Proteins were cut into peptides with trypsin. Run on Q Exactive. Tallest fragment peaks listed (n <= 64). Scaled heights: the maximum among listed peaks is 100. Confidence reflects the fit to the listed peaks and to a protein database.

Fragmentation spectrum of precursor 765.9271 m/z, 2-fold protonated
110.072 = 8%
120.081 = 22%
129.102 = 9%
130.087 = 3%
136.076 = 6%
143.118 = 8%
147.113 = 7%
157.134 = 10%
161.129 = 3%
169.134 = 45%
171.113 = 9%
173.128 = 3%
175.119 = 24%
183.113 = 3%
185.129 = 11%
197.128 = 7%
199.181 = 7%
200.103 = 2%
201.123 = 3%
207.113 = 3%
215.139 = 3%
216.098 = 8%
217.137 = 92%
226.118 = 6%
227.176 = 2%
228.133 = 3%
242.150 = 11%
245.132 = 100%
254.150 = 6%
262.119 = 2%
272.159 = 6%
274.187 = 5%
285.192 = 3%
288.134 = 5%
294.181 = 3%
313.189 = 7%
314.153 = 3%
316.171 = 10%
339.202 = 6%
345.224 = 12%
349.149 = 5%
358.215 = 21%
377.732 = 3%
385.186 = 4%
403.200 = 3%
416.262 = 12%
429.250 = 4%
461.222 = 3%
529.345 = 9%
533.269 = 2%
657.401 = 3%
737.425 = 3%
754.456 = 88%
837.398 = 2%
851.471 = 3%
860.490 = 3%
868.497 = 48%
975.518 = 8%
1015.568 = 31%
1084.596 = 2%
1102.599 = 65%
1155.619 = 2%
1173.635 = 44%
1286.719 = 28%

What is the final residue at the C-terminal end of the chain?
Arginine, i.e. R.

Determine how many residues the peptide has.
The peptide has 14 residues.

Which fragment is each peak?
imm F at 120.081 | internal-AV-CO at 143.118 | internal-LA-CO at 157.134 | internal-AV at 171.113 | y1 at 175.119 | internal-LA at 185.129 | a2 at 217.137 | internal-PQ at 226.118 | internal-QL at 242.150 | b2 at 245.132 | internal-LAS-H2O at 254.150 | internal-FN at 262.119 | internal-LAS at 272.159 | y2 at 274.187 | internal-QLA at 313.189 | internal-MLA at 316.171 | internal-PQL at 339.202 | y3 at 345.224 | internal-SFN at 349.149 | b3 at 358.215 | y7++ at 377.732 | internal-MLAS at 403.200 | y4 at 416.262 | b4 at 429.250 | y5 at 529.345 | y6 at 657.401 | y7-NH3 at 737.425 | y7 at 754.456 | y8-NH3 at 851.471 | y8 at 868.497 | y9 at 1015.568 | y10-H2O at 1084.596 | y10 at 1102.599 | y11-H2O at 1155.619 | y11 at 1173.635 | y12 at 1286.719

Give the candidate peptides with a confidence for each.
IMLASFNPQLAAVR
Match probability: 99%

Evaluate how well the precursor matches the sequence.
The calculated m/z is 765.9267, so the error is +0.5 ppm.

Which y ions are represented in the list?
y1, y2, y3, y4, y5, y6, y7, y8, y9, y10, y11 and y12.

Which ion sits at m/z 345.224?
The peak at m/z 345.224 is the ion y3, which here means the last 3 residues (AVR), charge 1+.